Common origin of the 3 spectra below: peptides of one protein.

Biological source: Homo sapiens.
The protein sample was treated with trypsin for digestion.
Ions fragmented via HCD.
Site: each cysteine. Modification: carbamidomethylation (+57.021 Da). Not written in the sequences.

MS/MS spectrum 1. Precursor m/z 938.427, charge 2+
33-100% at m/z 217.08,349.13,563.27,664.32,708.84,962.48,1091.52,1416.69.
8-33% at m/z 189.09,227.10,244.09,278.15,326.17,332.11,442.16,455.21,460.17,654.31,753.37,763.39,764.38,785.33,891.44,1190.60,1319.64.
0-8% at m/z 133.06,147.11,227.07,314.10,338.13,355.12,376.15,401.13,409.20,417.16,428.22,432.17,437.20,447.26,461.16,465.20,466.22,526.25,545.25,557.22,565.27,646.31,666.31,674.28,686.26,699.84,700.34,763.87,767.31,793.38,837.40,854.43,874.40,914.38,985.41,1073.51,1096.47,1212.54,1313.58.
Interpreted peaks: 147.11: y1, 278.15: y2, 466.22: y4, 563.27: y5, 664.32: y6, 763.39: y7, 891.44: y8, 962.48: y9, 1091.52: y10, 1190.60: y11, 1319.64: y12, 1416.69: y13, 708.84: y13^2, 217.08: b2, 332.11: b3, 460.17: b4, 557.22: b5, 686.26: b6, 785.33: b7, 914.38: b8, 985.41: b9, 1212.54: b11, 1313.58: b12, 646.31: y6-H2O, 1073.51: y10-H2O, 699.84: y13-H2O^2, 700.34: y13-NH3^2, 763.87: y14-H2O^2, 314.10: b3-H2O, 442.16: b4-H2O, 767.31: b7-H2O, 189.09: a2, 432.17: a4, 227.10: internal-PE, 244.09: internal-DQ, 326.17: internal-PEV, 417.16: internal-PGMM, 455.21: internal-PEVE, 526.25: internal-PEVEA, 654.31: internal-PEVEAQ
ID: SEDQPEVEAQVTPGMMK
Chance of being right: 99%
Other candidates: n/a

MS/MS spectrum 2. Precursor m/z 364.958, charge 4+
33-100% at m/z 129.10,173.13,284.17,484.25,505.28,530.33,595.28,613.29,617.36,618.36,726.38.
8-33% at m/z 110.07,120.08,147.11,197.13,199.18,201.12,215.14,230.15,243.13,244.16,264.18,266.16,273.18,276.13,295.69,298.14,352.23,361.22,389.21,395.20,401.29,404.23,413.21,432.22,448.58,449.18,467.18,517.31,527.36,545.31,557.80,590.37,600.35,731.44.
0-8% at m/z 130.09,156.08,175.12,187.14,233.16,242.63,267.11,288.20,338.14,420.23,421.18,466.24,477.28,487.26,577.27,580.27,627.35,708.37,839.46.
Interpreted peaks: 147.11: y1, 284.17: y2, 413.21: y3, 484.25: y4, 242.63: y4^2, 613.29: y5, 726.38: y6, 839.46: y7, 420.23: y7^2, 557.80: y10^2, 448.58: y12^3, 215.14: b2, 618.36: b6, 731.44: b7, 129.10: y1-H2O, 130.09: y1-NH3, 266.16: y2-H2O, 395.20: y3-H2O, 466.24: y4-H2O, 595.28: y5-H2O, 298.14: y5-H2O^2, 708.37: y6-H2O, 197.13: b2-H2O, 600.35: b6-H2O, 187.14: a2, 590.37: a6, 230.15: internal-TK, 243.13: internal-IE, 267.11: internal-EH, 276.13: internal-AGF, 338.14: internal-AEH, 404.23: internal-KAGF, 110.07: Imm-H, 120.08: Imm-F
ID: ITKAGFIIEAEHK
Chance of being right: 99%
Other candidates: n/a

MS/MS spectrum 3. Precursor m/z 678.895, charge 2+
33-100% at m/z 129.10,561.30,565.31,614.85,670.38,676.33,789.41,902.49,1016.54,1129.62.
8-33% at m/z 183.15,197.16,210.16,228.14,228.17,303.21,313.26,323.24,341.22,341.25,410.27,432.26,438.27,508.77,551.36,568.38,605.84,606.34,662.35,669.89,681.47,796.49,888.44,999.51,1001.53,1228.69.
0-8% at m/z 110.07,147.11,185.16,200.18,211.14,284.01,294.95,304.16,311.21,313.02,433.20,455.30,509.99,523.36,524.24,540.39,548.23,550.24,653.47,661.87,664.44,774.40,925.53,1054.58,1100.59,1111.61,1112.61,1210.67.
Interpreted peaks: 147.11: y1, 303.21: y2, 432.26: y3, 561.30: y4, 676.33: y5, 789.41: y6, 902.49: y7, 1016.54: y8, 508.77: y8^2, 1129.62: y9, 565.31: y9^2, 1228.69: y10, 614.85: y10^2, 228.17: b2, 341.25: b3, 455.30: b4, 568.38: b5, 681.47: b6, 796.49: b7, 925.53: b8, 1054.58: b9, 1210.67: b10, 605.84: b10^2, 129.10: y1-H2O, 999.51: y8-NH3, 1111.61: y9-H2O, 606.34: y10-NH3^2, 210.16: b2-H2O, 211.14: b2-NH3, 323.24: b3-H2O, 438.27: b4-NH3, 551.36: b5-NH3, 664.44: b6-NH3, 200.18: a2, 313.26: a3, 540.39: a5, 653.47: a6, 669.89: p-H2O^2, 670.38: p-NH3^2, 228.14: internal-IN, 341.22: internal-INL, 1112.61: y9-H2O iso1
ID: KVINLIDEERK
Chance of being right: 99%
Other candidates: n/a

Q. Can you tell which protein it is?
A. Thioredoxin domain-containing protein 3 (NME8, Q8N427).

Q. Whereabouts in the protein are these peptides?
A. KVINLIDEERK (109-119), ITKAGFIIEAEHK (177-189), SEDQPEVEAQVTPGMMK (252-268).

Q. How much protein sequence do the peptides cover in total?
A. Of the 588 residues in the protein, the peptides cover 41, or 7%.